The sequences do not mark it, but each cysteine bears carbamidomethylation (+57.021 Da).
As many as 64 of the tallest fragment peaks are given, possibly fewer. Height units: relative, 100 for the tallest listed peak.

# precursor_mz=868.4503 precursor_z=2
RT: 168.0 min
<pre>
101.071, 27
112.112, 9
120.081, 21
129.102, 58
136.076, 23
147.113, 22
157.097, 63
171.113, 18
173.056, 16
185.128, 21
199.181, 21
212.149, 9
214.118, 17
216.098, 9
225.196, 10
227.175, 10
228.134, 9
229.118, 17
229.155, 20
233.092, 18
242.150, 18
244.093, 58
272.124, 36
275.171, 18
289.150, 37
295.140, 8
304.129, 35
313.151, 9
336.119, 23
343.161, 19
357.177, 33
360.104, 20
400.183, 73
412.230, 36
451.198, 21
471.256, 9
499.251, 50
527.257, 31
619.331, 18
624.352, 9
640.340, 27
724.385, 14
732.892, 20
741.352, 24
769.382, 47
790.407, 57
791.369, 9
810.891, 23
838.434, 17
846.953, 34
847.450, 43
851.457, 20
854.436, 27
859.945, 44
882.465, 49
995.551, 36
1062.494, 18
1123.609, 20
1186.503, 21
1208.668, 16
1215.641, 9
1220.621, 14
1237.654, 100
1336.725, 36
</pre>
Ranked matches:
1) [Carbamyl]-IDQVNQLLELDHQK (0.99)
Chemical formula: C74H122N22O26; Precursor mass error: -2.3 ppm; Intensity explained: 67%; Bond coverage: 13 of 13; Protein's organism: Homo sapiens
What each peak is: immonium Q = 101.071, a1 = 129.102, y1 = 147.113, b1 = 157.097, LL-CO internal = 199.181, VN internal = 214.118, DQ-CO internal = 216.098, LL internal = 227.175, QV internal = 228.134, LD internal = 229.118, QL internal = 242.150, DQ internal = 244.093, b2 = 272.124, y2 = 275.171, DQV internal = 343.161, b3 = 400.183, y3 = 412.230, a4 = 471.256, b4 = 499.251, y4 = 527.257, y10^2 = 619.331, y5 = 640.340, y12-NH3^2 = 724.385, y12^2 = 732.892, b6 = 741.352, y6 = 769.382, y13^2 = 790.407, b7 = 854.436, p-NH3^2 = 859.945, y7 = 882.465, y8 = 995.551, y9 = 1123.609, y10-NH3 = 1220.621, y10 = 1237.654, y11 = 1336.725

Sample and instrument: The sample is from Homo sapiens. Sample details: material: cells; strain: 143B.TK- and its rho0 derivative (mixed); method: SILAC labelling, Q Exactive; silac mix: rho0 cells versus parental 143B.TK- cells. Protease for the digest: trypsin. The peptide ions were fragmented by HCD.